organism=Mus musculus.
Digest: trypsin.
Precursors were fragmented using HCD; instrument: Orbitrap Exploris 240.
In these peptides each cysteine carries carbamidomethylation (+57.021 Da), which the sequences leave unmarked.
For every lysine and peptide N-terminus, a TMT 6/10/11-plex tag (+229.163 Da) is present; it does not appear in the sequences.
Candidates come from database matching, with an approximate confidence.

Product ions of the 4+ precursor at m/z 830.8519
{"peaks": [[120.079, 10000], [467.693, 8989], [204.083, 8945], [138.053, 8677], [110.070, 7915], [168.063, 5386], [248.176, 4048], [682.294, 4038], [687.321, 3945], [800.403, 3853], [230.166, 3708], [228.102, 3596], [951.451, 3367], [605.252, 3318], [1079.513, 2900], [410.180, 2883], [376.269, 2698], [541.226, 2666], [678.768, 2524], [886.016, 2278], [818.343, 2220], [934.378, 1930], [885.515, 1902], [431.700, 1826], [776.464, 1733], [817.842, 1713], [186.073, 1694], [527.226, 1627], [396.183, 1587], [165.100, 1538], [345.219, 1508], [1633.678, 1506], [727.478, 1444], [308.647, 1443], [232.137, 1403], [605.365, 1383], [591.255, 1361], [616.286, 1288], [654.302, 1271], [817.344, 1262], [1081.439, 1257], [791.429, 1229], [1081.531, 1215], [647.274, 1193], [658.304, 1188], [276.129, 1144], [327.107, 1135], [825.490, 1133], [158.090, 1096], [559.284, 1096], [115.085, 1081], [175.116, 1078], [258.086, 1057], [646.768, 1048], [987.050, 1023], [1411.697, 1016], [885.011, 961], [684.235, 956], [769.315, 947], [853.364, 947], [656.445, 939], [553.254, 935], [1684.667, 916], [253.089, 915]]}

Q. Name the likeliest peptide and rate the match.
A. YCEHDFQM(ox)LFAPCCHQCGEFIIGR
P(correct): 0.99

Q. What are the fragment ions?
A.
- Imm-F, 120.079
- b5++, 467.693
- Imm-H, 110.070
- b3, 682.294
- intact tag, 230.166
- y8, 951.451
- b7++, 605.252
- y9, 1079.513
- b4++, 410.180
- b6++, 541.226
- b8++, 678.768
- y13++ 2nd isotope, 818.343
- b5, 934.378
- y13++ isotope, 817.842
- y3, 345.219
- y13, 1633.678
- y2, 232.137
- y5, 605.365
- a3, 654.302
- y13++, 817.344
- b6, 1081.439
- y7, 791.429
- y1-NH3, 158.090
- y1, 175.116
- b2, 553.254